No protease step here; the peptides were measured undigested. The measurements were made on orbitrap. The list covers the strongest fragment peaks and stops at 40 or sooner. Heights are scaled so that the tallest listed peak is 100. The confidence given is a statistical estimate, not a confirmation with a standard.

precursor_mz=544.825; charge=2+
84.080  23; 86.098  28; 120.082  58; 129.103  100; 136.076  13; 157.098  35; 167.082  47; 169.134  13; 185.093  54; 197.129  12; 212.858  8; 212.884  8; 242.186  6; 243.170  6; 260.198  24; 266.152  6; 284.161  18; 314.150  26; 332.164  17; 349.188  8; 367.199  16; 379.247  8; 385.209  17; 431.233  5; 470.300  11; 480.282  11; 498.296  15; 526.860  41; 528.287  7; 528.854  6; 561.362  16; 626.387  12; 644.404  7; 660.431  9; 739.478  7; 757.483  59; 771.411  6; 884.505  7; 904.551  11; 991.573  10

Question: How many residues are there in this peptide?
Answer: Residues: 10.

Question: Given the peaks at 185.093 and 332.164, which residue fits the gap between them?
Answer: The gap is 147.071, which matches phenylalanine (F), residue mass 147.068.

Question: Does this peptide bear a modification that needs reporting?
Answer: None.

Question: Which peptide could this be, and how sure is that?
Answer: PSFPVSTLKL [almost certain, 99%]

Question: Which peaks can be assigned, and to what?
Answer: K-NH3 immonium at 84.080, L/I immonium at 86.098, F immonium at 120.082, a2+ at 157.098, b2-H2O+ at 167.082, int(PV-CO) at 169.134, b2+ at 185.093, int(PV) at 197.129, y2-H2O+ at 242.186, y2-NH3+ at 243.170, y2+ at 260.198, int(PVS-H2O) at 266.152, int(PVS) at 284.161, b3-H2O+ at 314.150, b3+ at 332.164, y7++ at 379.247, int(PVST) at 385.209, int(SFPV) at 431.233, int(PVSTL) at 498.296, b5+ at 528.287, y5+ at 561.362, int(PVSTLK) at 626.387, y6+ at 660.431, y7-H2O+ at 739.478, y7+ at 757.483, y8+ at 904.551, y9+ at 991.573